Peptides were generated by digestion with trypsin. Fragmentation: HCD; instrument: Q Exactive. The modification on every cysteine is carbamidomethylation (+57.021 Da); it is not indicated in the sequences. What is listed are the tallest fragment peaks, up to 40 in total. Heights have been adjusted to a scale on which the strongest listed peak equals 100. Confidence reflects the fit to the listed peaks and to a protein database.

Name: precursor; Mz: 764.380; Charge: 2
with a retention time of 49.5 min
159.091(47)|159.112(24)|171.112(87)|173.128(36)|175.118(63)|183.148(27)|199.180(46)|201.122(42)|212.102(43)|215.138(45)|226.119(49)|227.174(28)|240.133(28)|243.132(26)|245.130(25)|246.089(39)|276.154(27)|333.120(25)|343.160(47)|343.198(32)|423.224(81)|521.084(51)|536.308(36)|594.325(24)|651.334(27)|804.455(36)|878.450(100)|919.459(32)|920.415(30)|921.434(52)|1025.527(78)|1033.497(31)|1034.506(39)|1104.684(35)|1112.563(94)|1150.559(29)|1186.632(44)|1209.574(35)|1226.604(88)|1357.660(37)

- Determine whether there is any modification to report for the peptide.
  None to report.

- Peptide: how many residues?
  Its length is 13 residues.

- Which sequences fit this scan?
  GIMNSFINDIFEK (confidence 0.99)

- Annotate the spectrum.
  b2	171.112
y2	276.154
MNS internal	333.120
IND internal	343.160
y3	423.224
y4	536.308
y5	651.334
y8	1025.527
y9	1112.563
y10-17	1209.574
y10	1226.604